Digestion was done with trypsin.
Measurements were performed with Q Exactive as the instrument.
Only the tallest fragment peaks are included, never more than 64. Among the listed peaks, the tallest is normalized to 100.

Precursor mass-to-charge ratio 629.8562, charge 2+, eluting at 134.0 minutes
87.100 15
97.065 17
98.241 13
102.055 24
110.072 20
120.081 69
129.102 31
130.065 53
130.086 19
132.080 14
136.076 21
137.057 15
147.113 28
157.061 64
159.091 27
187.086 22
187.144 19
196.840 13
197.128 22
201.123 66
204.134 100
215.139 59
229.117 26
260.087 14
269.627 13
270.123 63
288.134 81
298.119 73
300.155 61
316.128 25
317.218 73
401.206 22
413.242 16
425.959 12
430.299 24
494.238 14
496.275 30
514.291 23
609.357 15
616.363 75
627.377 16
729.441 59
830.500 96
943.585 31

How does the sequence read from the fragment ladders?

The precursor is at m/z 629.8562, its charge is 2+, and its neutral mass is 1257.698 Da.

Here is the y series, read from the C-terminus and starting from water plus a proton (19.018):
y1 147.113: +128.095 = K
y2 204.134: +57.021 = G
y3 317.218: +113.084 = L/I
y4 430.299: +113.081 = L/I
y ion 616.363: +186.064 = a gap that may be W, or A + D, or E + G (this step gives no order)
y ion 729.441: +113.078 = L/I
y ion 830.500: +101.059 = T
y ion 943.585: +113.085 = L/I
MH+ exceeds the last y ion by 315.12, corresponding to a gap that may be E + W (this step gives no order)

The steps fix [315.12]LTL[186.064]LLGK, where a mass stands for residues that they leave open. Leu and Ile weigh the same, so both are written L.

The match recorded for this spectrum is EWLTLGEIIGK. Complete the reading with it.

315.12 = EW (calculated 315.122)
186.064 = GE (calculated 186.064)
The whole peptide comes to 1257.697 Da, against 1257.698 measured.

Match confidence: 0.99
Fragment assignments: a1 (102.055); y1-H2O (129.102); y1-NH3 (130.086); y1 (147.113); imm. W (159.091); internal-LT-CO (187.144); internal-LT-H2O (197.128); y2 (204.134); internal-LT (215.139); a2 (288.134); b2-H2O (298.119); internal-LGE (300.155); b2 (316.128); y3 (317.218); y4 (430.299); y6 (616.363); y7 (729.441); y8 (830.500); y9 (943.585)